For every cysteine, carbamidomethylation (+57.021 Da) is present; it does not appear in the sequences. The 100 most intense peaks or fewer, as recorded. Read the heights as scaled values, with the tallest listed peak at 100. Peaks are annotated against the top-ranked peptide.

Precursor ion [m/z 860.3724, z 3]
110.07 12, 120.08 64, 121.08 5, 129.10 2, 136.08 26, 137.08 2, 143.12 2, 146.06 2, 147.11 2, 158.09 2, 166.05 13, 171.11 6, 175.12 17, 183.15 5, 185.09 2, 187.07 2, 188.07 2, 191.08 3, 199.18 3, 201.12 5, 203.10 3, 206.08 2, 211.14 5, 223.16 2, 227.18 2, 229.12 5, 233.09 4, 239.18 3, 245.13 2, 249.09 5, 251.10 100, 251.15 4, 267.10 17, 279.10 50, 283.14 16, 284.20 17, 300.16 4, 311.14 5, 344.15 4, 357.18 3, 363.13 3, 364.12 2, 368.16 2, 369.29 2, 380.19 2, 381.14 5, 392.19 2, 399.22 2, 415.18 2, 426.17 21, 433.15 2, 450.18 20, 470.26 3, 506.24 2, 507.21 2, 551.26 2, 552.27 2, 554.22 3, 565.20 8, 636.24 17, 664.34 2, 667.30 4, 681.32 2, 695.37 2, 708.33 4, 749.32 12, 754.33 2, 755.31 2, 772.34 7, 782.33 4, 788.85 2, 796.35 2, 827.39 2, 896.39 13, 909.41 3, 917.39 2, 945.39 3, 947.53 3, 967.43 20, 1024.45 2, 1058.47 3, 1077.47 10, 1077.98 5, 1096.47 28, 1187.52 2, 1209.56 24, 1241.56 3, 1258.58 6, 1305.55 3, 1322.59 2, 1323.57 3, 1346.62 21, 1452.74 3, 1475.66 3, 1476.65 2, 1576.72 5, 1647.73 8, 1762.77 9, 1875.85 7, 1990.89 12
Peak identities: 175.12 y(1) +R, 450.18 y(3) +CD, 565.20 y(4) +D, 636.24 y(5) +A, 749.32 y(6) +I, 896.39 y(7) +F, 967.43 y(8) +A, 1096.47 y(9) +E, 1209.56 y(10) +L, 1346.62 y(11) +H, 1475.66 y(12) +E, 1576.72 y(13) +T, 1647.73 y(14) +A, 1762.77 y(15) +D, 1875.85 y(16) +I, 1990.89 y(17) +D, 1077.47 y(18)++ +Y, 279.10 b(2) +DY, 426.17 b(3) +F, 158.09 y(1)-NH3, 433.15 y(3)-NH3, 251.10 a(2), 187.07 DA internal, 201.12 DI-CO internal, 223.16 HL-CO internal, 229.12 DI internal, 251.15 HL internal, 283.14 YF-CO internal, 300.16 IDA internal, 311.14 YF internal, 344.15 DID internal, 368.16 TEH internal, 380.19 EHL internal, 415.18 DIDA internal, 507.21 YDID internal, 110.07 Imm-H, 120.08 Imm-F, 136.08 Imm-Y, 121.08 Imm-F M+1, 137.08 Imm-Y M+1, 1077.98 y(18)++ M+1
Putative IDs:
  DYFYDIDATEHLEAFIADCDR [almost certain, 99%]
PTMs: only the fixed ones
Formula: C114H159N27O40S
Explained intensity: 74%
Bond coverage: 18 of 20
Measured neutral mass: 2578.095 Da
Residues the ladder does not order: D1-Y2, C19-D20

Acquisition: Species listed for the study: Spodoptera frugiperda and Trichoplusia ni. The protein sample was treated with trypsin for digestion. Where isotope peaks gave a fragment's charge, it was converted to its singly charged m/z.